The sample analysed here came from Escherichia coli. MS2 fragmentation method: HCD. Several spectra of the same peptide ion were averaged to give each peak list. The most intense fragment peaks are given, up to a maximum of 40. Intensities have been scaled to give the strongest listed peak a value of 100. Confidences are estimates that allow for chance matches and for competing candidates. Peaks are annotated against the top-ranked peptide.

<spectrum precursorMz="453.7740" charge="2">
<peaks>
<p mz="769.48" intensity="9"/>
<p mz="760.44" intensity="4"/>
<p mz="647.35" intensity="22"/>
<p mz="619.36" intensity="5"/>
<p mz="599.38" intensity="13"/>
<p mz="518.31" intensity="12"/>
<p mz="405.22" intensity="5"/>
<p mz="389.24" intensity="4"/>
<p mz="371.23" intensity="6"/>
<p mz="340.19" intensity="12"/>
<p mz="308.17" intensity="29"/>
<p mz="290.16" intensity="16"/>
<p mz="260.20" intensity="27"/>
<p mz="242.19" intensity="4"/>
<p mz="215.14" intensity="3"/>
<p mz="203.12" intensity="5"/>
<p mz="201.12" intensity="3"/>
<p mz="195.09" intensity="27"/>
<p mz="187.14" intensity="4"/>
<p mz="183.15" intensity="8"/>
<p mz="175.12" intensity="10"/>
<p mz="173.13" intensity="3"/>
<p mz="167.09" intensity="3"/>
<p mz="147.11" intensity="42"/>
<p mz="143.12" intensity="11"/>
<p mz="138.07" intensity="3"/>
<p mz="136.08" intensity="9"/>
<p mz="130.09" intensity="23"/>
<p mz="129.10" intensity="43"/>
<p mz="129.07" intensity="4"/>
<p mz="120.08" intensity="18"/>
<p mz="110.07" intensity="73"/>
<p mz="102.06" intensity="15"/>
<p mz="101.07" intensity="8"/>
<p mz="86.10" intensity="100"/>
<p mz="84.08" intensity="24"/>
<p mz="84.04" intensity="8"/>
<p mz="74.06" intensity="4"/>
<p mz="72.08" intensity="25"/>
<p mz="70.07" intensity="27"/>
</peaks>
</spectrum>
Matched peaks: 147.11 y1, 260.20 y2, 389.24 y3, 599.38 y5, 769.48 y7, 195.09 b2, 308.17 b3, 405.22 b4, 203.12 b4²⁺, 518.31 b5, 647.35 b6, 760.44 b7, 129.10 y1-H2O, 130.09 y1-NH3, 242.19 y2-H2O, 371.23 y3-H2O, 290.16 b3-H2O, 167.09 a2, 619.36 a6, 340.19 internal PIE, 70.07 imm P, 84.04 imm E-H2O, 84.08 imm K-NH3, 86.10 imm L/I, 102.06 imm E, 110.07 imm H
Peptide matches:
* HGLPIELK | 99%
Chemical formula: C42H71N11O11 | Matched intensity: 83% | Cleavages seen: 7 of 7 | Protein's organism: Escherichia coli